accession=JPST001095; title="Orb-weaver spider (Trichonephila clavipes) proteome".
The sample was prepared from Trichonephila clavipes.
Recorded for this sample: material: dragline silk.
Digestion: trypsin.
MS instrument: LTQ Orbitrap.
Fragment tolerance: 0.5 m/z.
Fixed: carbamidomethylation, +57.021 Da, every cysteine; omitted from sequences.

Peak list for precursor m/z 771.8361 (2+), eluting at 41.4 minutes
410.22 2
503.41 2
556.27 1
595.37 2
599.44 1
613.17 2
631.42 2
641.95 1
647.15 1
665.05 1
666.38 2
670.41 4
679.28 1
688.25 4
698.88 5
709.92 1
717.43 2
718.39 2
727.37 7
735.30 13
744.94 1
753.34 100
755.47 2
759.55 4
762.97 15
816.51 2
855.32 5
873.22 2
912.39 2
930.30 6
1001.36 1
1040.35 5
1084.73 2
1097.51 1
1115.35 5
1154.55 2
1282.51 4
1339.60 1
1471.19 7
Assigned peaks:
y(8)	503.41
y(11) +GGA	688.25
y(12) +A	759.55
y(17)	1115.35
b(11)	727.37
b(13) +GA	855.32
b(14) +G	912.39
b(16) +GA	1040.35
b(20)	1282.51
y(10)-H2O	613.17
y(11)-H2O	670.41
b(7)-H2O	410.22
p-H2O++	762.97
Proposed peptide: GAGGGGAGGGQGAGGAGAGGAGGG (prob. 0.90)
Mods: none | Elemental formula: C57H91N25O26 | Calculated monoisotopic mass: 1541.6567 Da | Error: +0.6 ppm | Intensity explained: 27% | Measured neutral mass: 1541.658 Da | Termini: one end was not made by the enzyme